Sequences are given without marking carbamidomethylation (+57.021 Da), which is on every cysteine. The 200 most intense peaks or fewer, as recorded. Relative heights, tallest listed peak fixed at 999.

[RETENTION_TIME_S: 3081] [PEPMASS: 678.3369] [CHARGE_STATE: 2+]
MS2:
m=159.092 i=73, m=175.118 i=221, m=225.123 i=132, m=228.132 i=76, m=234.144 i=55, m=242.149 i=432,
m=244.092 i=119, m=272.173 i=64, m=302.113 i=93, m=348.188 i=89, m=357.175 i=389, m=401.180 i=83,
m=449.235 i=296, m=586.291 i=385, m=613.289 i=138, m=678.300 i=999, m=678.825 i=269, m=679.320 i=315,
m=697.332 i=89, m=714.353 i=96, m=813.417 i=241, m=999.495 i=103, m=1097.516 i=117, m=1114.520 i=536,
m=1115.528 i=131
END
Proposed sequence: LQDWVQHTNSK
Chance of being right: 0.99
Monoisotopic mass: 1354.6630 Da; Precursor mass error: -2.7 ppm; Share of listed intensity explained: 63%; Bond coverage: 8 of 10; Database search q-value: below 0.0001
Annotated peaks:
1114.520 y9+
242.149 b2+
357.175 b3+
586.291 y5+
449.235 y4+
813.417 y7+
613.289 y10-NH3++
225.123 b2-NH3+
1115.528 y9+ 13C
244.092 internal-QD
999.495 y8+
714.353 y6+
302.113 internal-DW
348.188 y3+
401.180 internal-DWV
228.132 internal-VQ
159.092 imm(W)
234.144 y2+

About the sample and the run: The study's record names Alteromonas macleodii and Ruegeria pomeroyi DSS-3. Conditions of this sample: strain: DSS-3; material: cells; medium: acetate. The proteins underwent trypsin digestion. Instrument: Orbitrap Fusion.